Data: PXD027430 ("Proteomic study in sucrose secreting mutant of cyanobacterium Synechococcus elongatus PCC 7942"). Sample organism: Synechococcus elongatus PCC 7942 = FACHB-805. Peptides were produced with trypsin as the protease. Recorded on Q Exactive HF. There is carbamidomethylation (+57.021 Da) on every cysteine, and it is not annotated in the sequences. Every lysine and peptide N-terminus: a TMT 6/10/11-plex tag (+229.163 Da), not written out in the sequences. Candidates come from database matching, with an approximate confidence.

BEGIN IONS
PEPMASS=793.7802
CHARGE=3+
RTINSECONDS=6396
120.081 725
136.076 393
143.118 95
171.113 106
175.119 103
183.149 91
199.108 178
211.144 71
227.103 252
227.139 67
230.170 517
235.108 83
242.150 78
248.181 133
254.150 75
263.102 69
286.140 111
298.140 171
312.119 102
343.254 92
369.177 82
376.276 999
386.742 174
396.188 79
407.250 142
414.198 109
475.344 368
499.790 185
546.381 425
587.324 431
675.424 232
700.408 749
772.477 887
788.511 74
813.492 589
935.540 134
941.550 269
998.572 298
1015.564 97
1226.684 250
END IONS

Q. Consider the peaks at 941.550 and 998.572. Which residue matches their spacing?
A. Peak-to-peak difference 57.022; matches glycine (G), residue mass 57.021.

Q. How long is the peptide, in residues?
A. It contains 17 residues.

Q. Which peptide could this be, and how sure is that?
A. IEDLLQGLDFAYPEAVK - 0.99

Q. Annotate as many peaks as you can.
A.
- 376.276: y1+
- 772.477: y5+
- 700.408: b4+
- 120.081: immonium F
- 813.492: b5+
- 230.170: tag ion
- 587.324: b3+
- 546.381: y3+
- 136.076: immonium Y
- 475.344: y2+
- 998.572: b7+
- 941.550: b6+
- 227.103: int. PE
- 1226.684: b9+
- 675.424: y4+
- 199.108: int. PE-CO
- 386.742: y5++
- 298.140: int. PEA
- 935.540: y6+
- 286.140: int. GLD
- 414.198: int. QGLD
- 171.113: int. GL
- 143.118: int. GL-CO
- 343.254: b1+
- 235.108: int. AY
- 242.150: int. LQ
- 263.102: int. DF

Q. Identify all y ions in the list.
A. y1, y2, y3, y4, y5 and y6.

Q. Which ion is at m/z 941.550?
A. The peak at m/z 941.550 comes from b6+, that is, the first 6 residues (IEDLLQ), charge 1+.

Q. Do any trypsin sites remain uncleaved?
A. No missed cleavages.